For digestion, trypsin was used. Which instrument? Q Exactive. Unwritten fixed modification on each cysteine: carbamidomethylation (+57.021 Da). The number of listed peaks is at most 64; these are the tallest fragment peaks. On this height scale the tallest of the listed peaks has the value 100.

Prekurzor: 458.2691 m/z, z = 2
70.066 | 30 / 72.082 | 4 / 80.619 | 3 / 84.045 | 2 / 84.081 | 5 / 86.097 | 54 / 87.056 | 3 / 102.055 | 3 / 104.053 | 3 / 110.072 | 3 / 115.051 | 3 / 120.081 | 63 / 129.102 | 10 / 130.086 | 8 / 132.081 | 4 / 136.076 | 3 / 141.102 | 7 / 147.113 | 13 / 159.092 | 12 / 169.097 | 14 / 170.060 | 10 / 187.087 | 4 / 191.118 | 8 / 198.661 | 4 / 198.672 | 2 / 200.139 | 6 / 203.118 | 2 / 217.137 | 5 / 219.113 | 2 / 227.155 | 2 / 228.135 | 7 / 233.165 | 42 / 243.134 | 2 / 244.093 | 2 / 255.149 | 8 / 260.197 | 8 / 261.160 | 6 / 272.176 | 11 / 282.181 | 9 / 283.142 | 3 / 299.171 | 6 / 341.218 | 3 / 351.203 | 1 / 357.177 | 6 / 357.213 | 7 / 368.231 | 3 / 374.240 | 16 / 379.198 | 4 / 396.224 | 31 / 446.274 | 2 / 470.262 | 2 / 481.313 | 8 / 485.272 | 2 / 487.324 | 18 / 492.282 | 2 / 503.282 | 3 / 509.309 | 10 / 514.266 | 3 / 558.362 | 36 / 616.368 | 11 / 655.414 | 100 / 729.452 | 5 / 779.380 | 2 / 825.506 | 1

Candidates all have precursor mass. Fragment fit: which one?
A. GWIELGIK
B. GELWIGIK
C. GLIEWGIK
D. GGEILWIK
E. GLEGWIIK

D, namely GGEILWIK. Matched b and y ions: 2 for A, 3 for B, 2 for C, 7 for D and 3 for E.

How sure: 98%
Ions assigned: y5-NH3 = 655.414, immonium L/I = 86.097, y1 = 147.113, immonium W = 159.092, y1-H2O = 129.102, y2 = 260.197, y1-NH3 = 130.086, b4 = 357.177, immonium K-NH3 = 84.081, b2 = 115.051, immonium E = 102.055, a2 = 87.056, b5 = 470.262, b3 = 244.093, immonium E-H2O = 84.045, y3 = 446.274